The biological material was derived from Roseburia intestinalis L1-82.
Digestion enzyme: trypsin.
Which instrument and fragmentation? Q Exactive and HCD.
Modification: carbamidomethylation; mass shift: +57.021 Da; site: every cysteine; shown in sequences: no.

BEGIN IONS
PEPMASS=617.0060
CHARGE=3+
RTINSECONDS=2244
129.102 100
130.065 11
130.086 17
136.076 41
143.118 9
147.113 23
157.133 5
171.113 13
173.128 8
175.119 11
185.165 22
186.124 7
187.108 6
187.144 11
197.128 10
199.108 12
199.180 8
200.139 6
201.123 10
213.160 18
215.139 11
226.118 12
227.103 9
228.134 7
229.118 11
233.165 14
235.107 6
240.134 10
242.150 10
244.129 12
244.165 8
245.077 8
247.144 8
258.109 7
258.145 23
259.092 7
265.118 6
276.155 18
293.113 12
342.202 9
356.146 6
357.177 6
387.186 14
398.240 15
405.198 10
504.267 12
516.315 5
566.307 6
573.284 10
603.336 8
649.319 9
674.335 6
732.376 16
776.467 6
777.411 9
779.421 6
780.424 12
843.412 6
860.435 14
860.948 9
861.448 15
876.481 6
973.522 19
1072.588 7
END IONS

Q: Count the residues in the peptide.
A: It contains 15 residues.

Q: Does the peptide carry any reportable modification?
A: No, none to report.

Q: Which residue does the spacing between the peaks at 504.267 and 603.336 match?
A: The residue matching the gap of 99.069 is valine (V), residue mass 99.068.

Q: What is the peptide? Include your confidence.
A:
1) KYELDKVIQEVVEEK 99%

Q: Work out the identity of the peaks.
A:
129.102  y(1)-H2O+
136.076  imm Y
258.145  y(2)-H2O+
147.113  y(1)+
973.522  y(8)+
276.155  y(2)+
130.086  y(1)-NH3+
732.376  y(6)+
861.448  y(14)++ isotope
860.435  y(7)+
387.186  y(3)-H2O+
504.267  y(4)+
405.198  y(3)+
649.319  b(5)+
860.948  y(14)++
777.411  b(6)+
603.336  y(5)+
1072.588  y(9)+
876.481  b(7)+
843.412  y(7)-NH3+
779.421  y(13)++
357.177  QEV internal

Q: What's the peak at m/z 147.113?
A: Peak at m/z 147.113, assigned y(1)+: the last residue (K), charge 1+.

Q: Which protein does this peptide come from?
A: Imidazole glycerol phosphate synthase subunit HisH (hisH, C7G6V7), residues 58 to 72.

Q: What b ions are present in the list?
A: b5, b6 and b7.

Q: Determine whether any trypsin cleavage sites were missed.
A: 2 missed: after K1 and K6.